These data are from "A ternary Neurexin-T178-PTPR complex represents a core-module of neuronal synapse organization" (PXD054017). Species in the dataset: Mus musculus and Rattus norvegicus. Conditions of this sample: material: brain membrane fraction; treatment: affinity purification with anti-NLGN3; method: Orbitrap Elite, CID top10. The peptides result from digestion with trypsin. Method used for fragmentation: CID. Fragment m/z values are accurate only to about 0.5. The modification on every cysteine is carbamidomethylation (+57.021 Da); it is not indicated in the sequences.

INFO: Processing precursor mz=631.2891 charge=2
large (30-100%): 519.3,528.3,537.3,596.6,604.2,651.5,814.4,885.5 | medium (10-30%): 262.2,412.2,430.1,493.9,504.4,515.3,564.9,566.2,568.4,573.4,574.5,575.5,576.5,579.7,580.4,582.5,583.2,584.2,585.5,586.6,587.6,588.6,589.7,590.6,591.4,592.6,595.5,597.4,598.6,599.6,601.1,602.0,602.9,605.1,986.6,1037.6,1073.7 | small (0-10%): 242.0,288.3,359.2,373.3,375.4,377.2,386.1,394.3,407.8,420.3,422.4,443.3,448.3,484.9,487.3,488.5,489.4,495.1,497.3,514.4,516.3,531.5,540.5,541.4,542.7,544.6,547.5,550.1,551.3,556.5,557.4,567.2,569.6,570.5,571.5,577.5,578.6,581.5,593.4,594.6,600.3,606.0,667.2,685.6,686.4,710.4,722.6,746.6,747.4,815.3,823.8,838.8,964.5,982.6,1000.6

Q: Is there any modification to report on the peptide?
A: Affirmative: oxidation on M7.

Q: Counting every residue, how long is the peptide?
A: A total of 11 residues.

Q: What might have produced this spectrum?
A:
1. STSTAYM(ox)ELSR | near certain, 99%

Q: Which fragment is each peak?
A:
| m/z | ion |
|---|---|
| 262.2 | y(2)+ |
| 359.2 | b(4)-H2O+ |
| 375.4 | y(3)+ |
| 377.2 | b(4)+ |
| 407.8 | y(6)++ |
| 420.3 | a(5)+ |
| 448.3 | b(5)+ |
| 487.3 | y(4)-NH3+ |
| 493.9 | y(8)++ |
| 504.4 | y(4)+ |
| 528.3 | y(9)-H2O++ |
| 537.3 | y(9)++ |
| 651.5 | y(5)+ |
| 814.4 | y(6)+ |
| 815.3 | y(6)+ M+1 |
| 885.5 | y(7)+ |
| 982.6 | b(9)-H2O+ |
| 986.6 | y(8)+ |
| 1000.6 | b(9)+ |
| 1073.7 | y(9)+ |